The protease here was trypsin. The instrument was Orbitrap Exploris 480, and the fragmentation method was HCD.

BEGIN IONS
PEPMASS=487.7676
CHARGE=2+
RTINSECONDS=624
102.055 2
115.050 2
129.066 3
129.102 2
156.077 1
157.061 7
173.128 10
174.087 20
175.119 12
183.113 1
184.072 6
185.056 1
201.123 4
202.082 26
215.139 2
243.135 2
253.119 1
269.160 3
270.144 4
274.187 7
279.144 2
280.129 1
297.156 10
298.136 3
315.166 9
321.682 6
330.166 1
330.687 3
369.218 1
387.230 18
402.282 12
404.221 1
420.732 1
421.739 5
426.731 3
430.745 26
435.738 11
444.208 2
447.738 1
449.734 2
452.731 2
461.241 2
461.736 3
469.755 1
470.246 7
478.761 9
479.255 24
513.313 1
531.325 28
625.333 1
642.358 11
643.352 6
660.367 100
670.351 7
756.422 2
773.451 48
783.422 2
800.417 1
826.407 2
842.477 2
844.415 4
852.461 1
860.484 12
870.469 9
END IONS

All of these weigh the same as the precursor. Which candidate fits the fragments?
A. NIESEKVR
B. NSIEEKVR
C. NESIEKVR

The answer is B.

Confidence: confident, 99%
Fragment annotation: E immonium at 102.055 | int. SI-28 at 173.128 | a2 at 174.087 | y1 at 175.119 | int. SI-18 at 183.113 | b2-18 at 184.072 | b2-17 at 185.056 | int. SI at 201.123 | b2 at 202.082 | int. IE-28 at 215.139 | int. IE at 243.135 | y2 at 274.187 | b3-18 at 297.156 | b3-17 at 298.136 | b3 at 315.166 | y5-18^2 at 321.682 | int. SIE at 330.166 | y5^2 at 330.687 | y6^2 at 387.230 | y3 at 402.282 | y7-18^2 at 421.739 | y7^2 at 430.745 | b4 at 444.208 | parent-18^2 at 478.761 | parent-17^2 at 479.255 | y4-18 at 513.313 | y4 at 531.325 | y5-18 at 642.358 | y5 at 660.367 | y6-17 at 756.422 | y6 at 773.451 | b7 at 800.417 | y7-18 at 842.477 | y7 at 860.484